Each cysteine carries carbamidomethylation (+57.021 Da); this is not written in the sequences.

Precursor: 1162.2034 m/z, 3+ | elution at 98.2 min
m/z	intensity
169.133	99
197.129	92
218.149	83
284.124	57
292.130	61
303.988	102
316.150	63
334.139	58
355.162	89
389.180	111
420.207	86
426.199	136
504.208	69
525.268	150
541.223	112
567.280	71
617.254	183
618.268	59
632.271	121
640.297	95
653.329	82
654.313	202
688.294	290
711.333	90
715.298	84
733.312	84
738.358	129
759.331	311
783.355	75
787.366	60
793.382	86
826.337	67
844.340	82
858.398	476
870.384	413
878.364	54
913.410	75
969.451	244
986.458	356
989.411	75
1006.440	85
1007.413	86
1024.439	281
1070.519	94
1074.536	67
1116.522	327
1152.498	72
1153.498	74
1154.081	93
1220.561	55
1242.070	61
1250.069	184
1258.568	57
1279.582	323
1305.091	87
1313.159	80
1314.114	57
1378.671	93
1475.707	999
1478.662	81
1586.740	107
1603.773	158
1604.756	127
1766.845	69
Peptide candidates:
1. AFDPDAAAVQPYQDQTYQPVYFVSESFSDAK (0.99)
Formula: C159H222N36O53
Mass error: +2.9 ppm
Explained intensity: 74%
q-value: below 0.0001
From protein: Tyrosine 3-monooxygenase (TH, P17289)
Species: Bos taurus
Measured neutral mass: 3483.588 Da
Residues the ladder does not order: A1-D3, P4-A6, P11-T16, P19-V20, S28-D29, A30-K31
Fragment matches: int PV-CO at 169.13; int PV at 197.13; y2 at 218.15; int PDA at 284.12; int YQ at 292.13; y3-NH3 at 316.15; b3 at 334.14; int PDAA at 355.16; int QPY at 389.18; y4 at 420.21; int PDAAA at 426.20; int PYQD at 504.21; int PDAAAV at 525.27; y5 at 567.28; b6 at 617.25; int PYQDQ at 632.27; y11^2 at 640.30; y6 at 654.31; b7 at 688.29; int PYQDQT at 733.31; y13^2 at 738.36; b8 at 759.33; y7 at 783.36; y14-H2O^2 at 793.38; b9 at 858.40; y8 at 870.38; y9 at 969.45; b10 at 986.46; y10 at 1116.52; y21^2 at 1250.07; y11 at 1279.58; y22-H2O^2 at 1305.09; y22^2 at 1314.11; y13 at 1475.71; y14-NH3 at 1586.74; y14 at 1603.77; y15 at 1766.85

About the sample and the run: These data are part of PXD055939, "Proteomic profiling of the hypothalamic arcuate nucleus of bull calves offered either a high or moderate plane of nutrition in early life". organism=Bos taurus. Tissue homogenised with beads, protein extracted and digested with the PreOmics iST kit; peptides in 3% acetonitrile/0.1% formic acid analysed by label-free nanoLC-MS/MS on an M-Class UPLC coupled to a Q Exactive HF-X; MaxQuant/Andromeda search. The peptides come from proteins digested with trypsin. Ion dissociation was performed by HCD.